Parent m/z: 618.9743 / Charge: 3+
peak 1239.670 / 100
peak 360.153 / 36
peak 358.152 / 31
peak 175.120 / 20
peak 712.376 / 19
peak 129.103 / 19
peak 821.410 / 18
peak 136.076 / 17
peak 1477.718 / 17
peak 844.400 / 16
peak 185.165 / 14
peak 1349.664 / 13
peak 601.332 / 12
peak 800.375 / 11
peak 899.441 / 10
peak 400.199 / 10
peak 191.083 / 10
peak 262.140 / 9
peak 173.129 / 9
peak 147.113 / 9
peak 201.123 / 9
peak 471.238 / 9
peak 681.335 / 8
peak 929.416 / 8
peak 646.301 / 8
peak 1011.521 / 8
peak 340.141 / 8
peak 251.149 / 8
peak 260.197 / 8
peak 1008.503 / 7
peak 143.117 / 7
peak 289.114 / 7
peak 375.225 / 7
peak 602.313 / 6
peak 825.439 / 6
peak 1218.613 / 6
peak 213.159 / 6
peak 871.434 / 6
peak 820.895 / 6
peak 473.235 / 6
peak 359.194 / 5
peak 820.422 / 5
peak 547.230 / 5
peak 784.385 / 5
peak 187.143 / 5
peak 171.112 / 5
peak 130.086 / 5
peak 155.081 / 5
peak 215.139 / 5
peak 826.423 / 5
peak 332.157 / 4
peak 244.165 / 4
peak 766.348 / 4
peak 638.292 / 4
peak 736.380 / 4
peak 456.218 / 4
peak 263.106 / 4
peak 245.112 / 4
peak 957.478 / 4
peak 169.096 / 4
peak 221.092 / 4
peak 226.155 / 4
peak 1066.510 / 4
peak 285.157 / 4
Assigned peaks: {"immonium Y": 136.08, "y1": 175.12, "a2": 187.14, "b2": 215.14, "y7": 712.38, "y16^2+": 820.90, "y13": 1349.66, "y15": 1477.72}
Putative peptide: LTYGAPDRPGDPSGPQAR
Reliability: good, 90%
Alternatives: none
Mods: none
Elemental formula: C79H123N25O27
Intensity explained: 16%
Bond coverage: 5 of 17
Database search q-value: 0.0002
Protein's organism: Streptomyces rimosus

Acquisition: Sample source (organism): Streptomyces rimosus subsp. rimosus. Sample conditions: material: cells. The protein sample was treated with trypsin for digestion. Spectrometer: Q Exactive HF. Multiply charged fragments may be listed at their singly charged m/z, since the data were charge-deconvoluted.